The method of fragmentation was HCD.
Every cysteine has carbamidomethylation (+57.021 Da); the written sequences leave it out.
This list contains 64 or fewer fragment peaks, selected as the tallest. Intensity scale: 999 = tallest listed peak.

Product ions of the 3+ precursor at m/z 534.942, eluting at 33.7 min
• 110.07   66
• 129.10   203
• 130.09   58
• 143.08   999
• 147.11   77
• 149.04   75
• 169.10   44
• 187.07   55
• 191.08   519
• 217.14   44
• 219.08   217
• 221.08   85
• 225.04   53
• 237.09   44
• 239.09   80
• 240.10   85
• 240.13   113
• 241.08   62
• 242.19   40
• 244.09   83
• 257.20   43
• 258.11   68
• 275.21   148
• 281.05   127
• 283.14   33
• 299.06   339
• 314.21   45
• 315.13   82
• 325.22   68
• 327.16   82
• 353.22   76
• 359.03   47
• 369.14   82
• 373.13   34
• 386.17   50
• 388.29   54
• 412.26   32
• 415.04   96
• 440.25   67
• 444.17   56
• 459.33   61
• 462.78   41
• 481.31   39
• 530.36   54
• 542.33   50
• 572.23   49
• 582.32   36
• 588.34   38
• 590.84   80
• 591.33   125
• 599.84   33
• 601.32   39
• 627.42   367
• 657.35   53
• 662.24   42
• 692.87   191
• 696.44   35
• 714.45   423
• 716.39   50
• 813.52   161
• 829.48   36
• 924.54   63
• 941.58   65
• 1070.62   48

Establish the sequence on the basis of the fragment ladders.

Taking the precursor at m/z 534.942 with its charge of 3+, we get a neutral mass of 1601.804 Da.

y ladder, starting at 19.018 for water plus a proton, read from the C-terminus:
y1 147.11: +128.09 = K
y2 275.21: +128.10 = K
y3 388.29: +113.08 = L/I
y4 459.33: +71.04 = A
y5 530.36: +71.03 = A
y6 627.42: +97.06 = P
y7 714.45: +87.03 = S
y8 813.52: +99.07 = V
y9 941.58: +128.06 = Q
y10 1070.62: +129.04 = E
Gap from the last y ion to MH+: 532.19 = an unresolved gap

Here is the b series, read from the N-terminus and starting from a proton (1.007):
b2 219.08: +218.07 = a gap consistent with A + M(+15.99), or M + S
b? 662.24: +443.16 = an unresolved gap

The complement of y 1070.62 lies 314.12 from b 219.08: a gap consistent with Q + W

Putting the steps together: (218.07 Da)(314.12 Da)EQVSPAALKK. This is not a full sequence. Any L could be I.

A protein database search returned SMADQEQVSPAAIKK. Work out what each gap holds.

218.07 Da is SM, whose residues add up to 218.073.
314.12 Da is ADQ, whose residues add up to 314.123.
Peptide mass: 1601.808 Da (calculated).

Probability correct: 99%
Ions assigned:
ion	m/z
y1-H2O	129.10
y1-NH3	130.09
int(AA)	143.08
y1	147.11
int(PA)	169.10
int(AD)	187.07
a2	191.08
b2	219.08
int(QE-H2O)	240.10
int(PAA)	240.13
int(IK)	242.19
int(DQ)	244.09
y2-H2O	257.20
int(QE)	258.11
y2	275.21
y6^2+	314.21
int(ADQ)	315.13
int(SPAA)	327.16
int(PAAI)	353.22
int(DQE)	373.13
int(QEQ)	386.17
y3	388.29
int(ADQE)	444.17
y4	459.33
y9-NH3^2+	462.78
int(PAAIK)	481.31
y5	530.36
y11-H2O^2+	590.84
y11-NH3^2+	591.33
y11^2+	599.84
y6	627.42
y12^2+	657.35
b6	662.24
y13^2+	692.87
y7-H2O	696.44
y7	714.45
y8	813.52
y9-NH3	924.54
y9	941.58
y10	1070.62